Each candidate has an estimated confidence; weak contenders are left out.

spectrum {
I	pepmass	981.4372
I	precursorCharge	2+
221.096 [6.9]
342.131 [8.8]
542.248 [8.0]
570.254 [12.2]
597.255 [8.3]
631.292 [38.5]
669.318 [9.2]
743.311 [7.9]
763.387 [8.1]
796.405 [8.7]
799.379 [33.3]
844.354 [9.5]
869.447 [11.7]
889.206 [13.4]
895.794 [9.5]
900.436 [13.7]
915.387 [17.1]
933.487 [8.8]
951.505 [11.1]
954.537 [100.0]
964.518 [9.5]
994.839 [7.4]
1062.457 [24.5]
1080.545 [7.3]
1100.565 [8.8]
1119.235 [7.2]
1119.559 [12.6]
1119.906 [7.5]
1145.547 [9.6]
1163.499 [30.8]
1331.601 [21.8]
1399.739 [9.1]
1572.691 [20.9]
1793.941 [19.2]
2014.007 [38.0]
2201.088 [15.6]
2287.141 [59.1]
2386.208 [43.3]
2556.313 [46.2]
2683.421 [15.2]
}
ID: HEEEAFTAFTPAPEDSLA, probability 0.90
PTMs: none
Elemental formula: C87H124N20O32
Precursor mass error: -4.7 ppm
Bond coverage: 6 of 17
Species: Homo sapiens
Precursor neutral mass: 1960.860 Da
Marked peaks: y6+ (631.292) | y8+ (799.379) | b10+ (1163.499) | b9+ (1062.457) | b12+ (1331.601) | b8+ (915.387) | y9+ (900.436) | b7+ (844.354) | int(PED) (342.131) | int(PAPEDS) (597.255) | int(PEDSL) (542.248) | b6+ (743.311)

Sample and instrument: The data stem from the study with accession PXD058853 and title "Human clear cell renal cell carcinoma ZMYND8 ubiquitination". The sample analysed here came from Homo sapiens. Sample details: strain: HEK293T; material: cell lysate immunoprecipitate; genotype: overexpression of tagged ZMYND8, ubiquitin and SPOP. Peptides were produced with trypsin as the protease. Run on LTQ Orbitrap Elite. Charge deconvolution was applied to those fragments whose charge was readable.